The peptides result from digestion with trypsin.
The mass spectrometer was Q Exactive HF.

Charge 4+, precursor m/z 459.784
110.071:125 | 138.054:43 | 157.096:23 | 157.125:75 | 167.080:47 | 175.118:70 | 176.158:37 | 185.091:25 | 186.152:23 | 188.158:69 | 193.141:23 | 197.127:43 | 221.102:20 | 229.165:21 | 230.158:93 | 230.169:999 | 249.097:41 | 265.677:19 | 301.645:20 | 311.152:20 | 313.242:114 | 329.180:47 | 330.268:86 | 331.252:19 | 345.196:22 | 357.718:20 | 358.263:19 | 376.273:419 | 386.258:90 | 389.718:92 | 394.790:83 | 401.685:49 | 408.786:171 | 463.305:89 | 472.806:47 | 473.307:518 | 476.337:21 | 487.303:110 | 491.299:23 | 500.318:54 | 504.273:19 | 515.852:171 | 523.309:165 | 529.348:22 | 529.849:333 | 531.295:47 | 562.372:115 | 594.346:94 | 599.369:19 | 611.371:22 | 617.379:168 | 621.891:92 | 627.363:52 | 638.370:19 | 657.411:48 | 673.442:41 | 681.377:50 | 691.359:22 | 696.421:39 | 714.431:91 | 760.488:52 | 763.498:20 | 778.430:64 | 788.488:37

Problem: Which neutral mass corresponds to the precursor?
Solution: 1835.107 Da, the result of (m/z minus 1.00728) times 4.

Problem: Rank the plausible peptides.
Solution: TK[+229.1629]K[+229.1629]ELPSAM[+15.9949]K[+229.1629]
Probability correct: 99%

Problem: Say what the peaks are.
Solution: 230.169 = cleaved tag, 473.307 = b4^2+, 376.273 = y1, 529.849 = b5^2+, 408.786 = b3^2+, 617.379 = y4-CH4SO, 523.309 = y2, 594.346 = y3, 230.158 = b2^2+, 621.891 = b7^2+, 389.718 = y5^2+, 714.431 = y5-CH4SO, 778.430 = y5, 681.377 = y4, 657.411 = b8^2+, 357.718 = y5-CH4SO^2+, 358.263 = y1-H2O

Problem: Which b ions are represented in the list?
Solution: b2, b3, b4, b5, b7 and b8.

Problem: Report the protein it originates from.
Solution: Annexin A2 (Anxa2, Q07936, Rattus norvegicus), residues 79 to 88.

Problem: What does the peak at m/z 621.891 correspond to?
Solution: The identity of the m/z 621.891 peak is b7^2+: the first 7 residues (TKKELPS), charge 2+.